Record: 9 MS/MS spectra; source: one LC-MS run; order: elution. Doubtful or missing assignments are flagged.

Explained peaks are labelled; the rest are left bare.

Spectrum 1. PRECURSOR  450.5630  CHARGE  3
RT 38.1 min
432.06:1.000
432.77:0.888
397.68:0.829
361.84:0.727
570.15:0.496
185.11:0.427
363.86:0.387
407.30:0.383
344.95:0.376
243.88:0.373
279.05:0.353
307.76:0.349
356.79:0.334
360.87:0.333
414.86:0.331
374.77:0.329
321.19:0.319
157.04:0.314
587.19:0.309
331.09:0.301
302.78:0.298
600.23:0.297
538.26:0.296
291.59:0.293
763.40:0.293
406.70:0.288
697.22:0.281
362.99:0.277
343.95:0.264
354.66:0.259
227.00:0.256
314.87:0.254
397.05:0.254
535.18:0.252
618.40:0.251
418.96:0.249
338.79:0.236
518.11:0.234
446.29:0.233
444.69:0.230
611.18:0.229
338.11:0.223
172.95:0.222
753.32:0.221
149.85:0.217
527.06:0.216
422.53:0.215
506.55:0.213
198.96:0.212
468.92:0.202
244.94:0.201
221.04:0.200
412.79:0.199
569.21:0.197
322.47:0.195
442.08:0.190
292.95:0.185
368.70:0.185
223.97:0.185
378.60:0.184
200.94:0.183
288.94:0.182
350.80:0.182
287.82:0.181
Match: none found
Neutral mass: 1348.667 Da

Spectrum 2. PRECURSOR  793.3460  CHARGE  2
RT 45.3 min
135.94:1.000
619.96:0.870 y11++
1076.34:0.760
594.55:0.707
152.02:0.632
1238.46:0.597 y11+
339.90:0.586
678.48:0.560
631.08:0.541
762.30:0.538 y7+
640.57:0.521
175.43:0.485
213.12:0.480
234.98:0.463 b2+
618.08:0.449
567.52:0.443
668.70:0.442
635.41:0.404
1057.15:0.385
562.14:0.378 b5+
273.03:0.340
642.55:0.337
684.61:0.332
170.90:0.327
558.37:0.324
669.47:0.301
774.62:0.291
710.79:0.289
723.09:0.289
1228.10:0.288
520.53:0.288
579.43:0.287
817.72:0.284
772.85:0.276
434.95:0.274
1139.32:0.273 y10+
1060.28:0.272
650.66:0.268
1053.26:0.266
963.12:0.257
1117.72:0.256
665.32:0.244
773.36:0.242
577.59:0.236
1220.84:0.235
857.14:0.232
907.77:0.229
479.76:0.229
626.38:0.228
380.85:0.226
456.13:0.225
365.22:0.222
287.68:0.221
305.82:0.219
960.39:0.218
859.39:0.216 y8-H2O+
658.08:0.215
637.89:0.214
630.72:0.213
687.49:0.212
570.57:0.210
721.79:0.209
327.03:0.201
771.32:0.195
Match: SM(+15.99)LVDM(+15.99)DEQGTATR - 45%
Neutral mass: 1584.677 Da

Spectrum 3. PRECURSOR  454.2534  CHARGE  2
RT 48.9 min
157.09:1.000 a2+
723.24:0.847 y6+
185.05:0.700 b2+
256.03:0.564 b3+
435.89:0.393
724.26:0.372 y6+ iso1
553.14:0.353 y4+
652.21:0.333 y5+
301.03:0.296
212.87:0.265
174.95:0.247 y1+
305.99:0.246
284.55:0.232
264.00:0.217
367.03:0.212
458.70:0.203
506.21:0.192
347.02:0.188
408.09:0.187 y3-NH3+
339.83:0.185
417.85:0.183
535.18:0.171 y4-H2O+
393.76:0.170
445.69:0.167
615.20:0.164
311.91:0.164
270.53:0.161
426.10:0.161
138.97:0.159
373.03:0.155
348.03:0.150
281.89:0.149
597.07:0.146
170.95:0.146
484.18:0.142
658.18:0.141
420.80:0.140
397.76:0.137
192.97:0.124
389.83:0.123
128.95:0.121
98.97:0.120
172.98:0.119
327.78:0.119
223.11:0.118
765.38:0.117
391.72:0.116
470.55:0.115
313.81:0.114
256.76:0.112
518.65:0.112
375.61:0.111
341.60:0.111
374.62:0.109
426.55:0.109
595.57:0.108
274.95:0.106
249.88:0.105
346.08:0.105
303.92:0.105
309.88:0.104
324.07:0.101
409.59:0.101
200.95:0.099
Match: ALAVQSYR - 55%
Neutral mass: 906.492 Da

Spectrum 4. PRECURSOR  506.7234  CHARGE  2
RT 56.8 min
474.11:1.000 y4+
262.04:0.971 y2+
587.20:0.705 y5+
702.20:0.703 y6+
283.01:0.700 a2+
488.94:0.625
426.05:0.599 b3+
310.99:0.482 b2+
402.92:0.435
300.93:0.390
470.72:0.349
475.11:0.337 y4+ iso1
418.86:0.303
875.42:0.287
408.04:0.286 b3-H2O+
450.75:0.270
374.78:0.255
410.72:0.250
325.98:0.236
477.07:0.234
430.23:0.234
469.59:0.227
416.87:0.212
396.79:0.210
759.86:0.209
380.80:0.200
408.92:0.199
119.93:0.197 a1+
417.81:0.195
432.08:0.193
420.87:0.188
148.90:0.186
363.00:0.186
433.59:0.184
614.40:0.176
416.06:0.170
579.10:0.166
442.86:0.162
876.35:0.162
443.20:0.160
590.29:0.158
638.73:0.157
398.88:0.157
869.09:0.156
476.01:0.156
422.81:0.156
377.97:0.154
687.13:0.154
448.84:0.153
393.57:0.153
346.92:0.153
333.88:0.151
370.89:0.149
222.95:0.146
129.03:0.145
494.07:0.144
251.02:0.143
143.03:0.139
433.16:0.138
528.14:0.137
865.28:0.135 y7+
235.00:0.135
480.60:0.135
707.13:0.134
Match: M(+15.99)YDLPDSR - 70%
Neutral mass: 1011.432 Da

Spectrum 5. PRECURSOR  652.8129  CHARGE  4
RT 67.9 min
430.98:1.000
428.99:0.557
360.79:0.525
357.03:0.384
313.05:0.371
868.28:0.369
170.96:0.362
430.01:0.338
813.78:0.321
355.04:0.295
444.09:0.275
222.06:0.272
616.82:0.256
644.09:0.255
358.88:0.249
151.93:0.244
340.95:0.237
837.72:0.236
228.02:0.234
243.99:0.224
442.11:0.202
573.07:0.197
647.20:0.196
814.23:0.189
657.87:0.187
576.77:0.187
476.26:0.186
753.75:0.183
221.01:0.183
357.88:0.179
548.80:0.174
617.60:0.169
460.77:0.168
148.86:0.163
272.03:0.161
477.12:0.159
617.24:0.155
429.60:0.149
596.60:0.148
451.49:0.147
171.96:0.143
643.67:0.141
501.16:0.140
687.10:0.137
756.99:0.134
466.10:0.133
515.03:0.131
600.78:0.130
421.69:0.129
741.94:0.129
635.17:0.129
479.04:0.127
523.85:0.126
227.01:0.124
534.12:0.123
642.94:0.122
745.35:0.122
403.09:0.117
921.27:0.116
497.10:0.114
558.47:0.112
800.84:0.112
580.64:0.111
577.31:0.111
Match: not identified
Neutral mass: 2607.222 Da

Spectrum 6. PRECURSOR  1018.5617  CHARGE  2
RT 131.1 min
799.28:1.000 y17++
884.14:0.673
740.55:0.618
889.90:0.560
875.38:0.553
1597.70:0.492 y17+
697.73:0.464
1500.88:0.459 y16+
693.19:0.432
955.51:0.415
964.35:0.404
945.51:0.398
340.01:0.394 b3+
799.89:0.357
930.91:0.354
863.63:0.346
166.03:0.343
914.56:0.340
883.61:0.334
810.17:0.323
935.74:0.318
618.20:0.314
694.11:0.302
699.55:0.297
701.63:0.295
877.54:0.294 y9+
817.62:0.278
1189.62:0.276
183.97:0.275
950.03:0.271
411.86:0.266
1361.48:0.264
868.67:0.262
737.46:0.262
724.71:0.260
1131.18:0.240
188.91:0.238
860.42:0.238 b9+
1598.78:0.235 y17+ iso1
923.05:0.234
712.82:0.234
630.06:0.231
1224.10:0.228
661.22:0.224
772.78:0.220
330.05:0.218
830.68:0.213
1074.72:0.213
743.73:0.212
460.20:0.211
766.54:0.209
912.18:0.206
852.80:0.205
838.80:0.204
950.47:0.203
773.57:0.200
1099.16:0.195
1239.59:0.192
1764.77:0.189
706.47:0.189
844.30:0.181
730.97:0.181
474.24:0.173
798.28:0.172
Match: LEPVPPGVAGELYIGGAGLAR - 50%
Neutral mass: 2035.109 Da

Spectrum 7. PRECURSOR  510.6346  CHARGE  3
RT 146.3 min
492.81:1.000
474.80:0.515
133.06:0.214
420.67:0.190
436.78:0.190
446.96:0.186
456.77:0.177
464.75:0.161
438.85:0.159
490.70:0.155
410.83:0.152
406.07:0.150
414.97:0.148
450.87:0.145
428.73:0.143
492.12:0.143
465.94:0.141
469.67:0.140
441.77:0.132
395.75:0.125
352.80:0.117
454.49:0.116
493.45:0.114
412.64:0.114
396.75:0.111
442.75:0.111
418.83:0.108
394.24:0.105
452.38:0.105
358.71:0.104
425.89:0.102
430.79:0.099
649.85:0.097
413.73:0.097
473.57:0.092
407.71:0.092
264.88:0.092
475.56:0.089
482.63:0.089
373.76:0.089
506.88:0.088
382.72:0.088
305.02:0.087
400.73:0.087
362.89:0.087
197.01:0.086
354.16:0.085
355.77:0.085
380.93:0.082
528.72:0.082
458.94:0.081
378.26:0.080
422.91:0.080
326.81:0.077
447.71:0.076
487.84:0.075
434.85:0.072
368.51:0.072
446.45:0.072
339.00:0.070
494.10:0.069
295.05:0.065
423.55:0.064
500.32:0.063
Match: no confident match
Neutral mass: 1528.882 Da

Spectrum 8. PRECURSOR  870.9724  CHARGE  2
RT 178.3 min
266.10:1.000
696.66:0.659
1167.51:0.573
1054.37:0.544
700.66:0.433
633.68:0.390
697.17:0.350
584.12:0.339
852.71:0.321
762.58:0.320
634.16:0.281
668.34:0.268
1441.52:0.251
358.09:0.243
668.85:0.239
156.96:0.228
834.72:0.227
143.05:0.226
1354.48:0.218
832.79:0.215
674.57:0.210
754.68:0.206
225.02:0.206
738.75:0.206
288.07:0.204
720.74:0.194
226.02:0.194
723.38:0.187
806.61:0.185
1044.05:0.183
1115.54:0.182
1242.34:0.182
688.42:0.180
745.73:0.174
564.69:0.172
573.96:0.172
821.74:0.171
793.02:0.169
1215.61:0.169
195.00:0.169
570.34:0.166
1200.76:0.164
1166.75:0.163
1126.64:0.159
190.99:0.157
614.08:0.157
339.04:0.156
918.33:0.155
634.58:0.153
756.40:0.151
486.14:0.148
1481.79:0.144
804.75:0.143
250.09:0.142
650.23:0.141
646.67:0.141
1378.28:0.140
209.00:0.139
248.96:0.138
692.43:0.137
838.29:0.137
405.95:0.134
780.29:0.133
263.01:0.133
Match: unidentified
Neutral mass: 1739.930 Da

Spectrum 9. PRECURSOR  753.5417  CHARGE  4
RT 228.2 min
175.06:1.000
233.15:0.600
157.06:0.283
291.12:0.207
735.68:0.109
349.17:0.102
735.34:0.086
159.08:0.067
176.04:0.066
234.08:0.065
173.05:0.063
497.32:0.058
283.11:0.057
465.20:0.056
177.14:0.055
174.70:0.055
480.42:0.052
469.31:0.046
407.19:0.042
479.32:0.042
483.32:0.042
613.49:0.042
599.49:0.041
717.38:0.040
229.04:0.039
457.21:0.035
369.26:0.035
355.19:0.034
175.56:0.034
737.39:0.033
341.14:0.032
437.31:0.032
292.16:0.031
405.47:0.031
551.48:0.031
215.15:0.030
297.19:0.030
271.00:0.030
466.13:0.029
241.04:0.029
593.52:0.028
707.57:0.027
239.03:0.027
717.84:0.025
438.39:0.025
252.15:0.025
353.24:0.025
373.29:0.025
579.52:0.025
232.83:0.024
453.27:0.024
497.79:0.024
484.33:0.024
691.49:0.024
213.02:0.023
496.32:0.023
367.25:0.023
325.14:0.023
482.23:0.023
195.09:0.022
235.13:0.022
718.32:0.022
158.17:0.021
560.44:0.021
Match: unknown
Neutral mass: 3010.138 Da

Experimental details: Organism(s): Cupriavidus necator H16. The sample: strain: H16 (ATCC 17699); material: cell pellet; medium: defined minimal medium DSM 55 modified. Enzyme: trypsin. Instrument | Orbitrap Fusion Lumos. Fragment tolerance: 0.5 m/z.